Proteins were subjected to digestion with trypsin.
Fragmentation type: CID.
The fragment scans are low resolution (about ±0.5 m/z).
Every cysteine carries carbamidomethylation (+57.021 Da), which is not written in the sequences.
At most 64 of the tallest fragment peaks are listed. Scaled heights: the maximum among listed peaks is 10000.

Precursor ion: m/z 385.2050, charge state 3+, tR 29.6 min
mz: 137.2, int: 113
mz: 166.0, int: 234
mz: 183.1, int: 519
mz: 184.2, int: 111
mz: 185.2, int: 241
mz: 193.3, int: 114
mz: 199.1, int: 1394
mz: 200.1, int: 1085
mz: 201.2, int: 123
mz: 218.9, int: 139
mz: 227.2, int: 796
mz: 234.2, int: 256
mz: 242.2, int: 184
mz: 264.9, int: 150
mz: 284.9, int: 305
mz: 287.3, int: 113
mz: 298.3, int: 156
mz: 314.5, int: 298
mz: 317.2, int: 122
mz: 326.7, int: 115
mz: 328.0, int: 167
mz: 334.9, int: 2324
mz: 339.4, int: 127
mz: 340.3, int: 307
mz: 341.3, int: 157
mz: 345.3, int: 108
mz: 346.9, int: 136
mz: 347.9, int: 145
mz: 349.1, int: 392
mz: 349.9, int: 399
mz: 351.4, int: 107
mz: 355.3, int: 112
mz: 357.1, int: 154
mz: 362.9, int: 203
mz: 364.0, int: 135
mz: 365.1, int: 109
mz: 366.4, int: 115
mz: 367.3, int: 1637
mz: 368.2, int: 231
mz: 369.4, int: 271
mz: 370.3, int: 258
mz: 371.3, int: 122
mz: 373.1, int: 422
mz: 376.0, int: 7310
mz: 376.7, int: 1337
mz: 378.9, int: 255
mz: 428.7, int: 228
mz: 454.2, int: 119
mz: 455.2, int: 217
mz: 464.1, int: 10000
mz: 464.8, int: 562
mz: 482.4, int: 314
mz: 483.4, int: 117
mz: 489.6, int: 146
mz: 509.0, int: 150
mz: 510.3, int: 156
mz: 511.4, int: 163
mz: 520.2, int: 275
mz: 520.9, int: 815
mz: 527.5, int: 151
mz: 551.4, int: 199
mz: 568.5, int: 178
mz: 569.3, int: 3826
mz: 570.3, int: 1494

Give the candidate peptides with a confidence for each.
1) LIASSMDDR(+10.01)K(+8.01): high, 95%

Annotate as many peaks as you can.
y8++ (464.1); b4-H2O (367.3); a2 (199.1); y9++ (520.9); b2 (227.2); b4-H2O 13C (368.2); y7++ (428.7)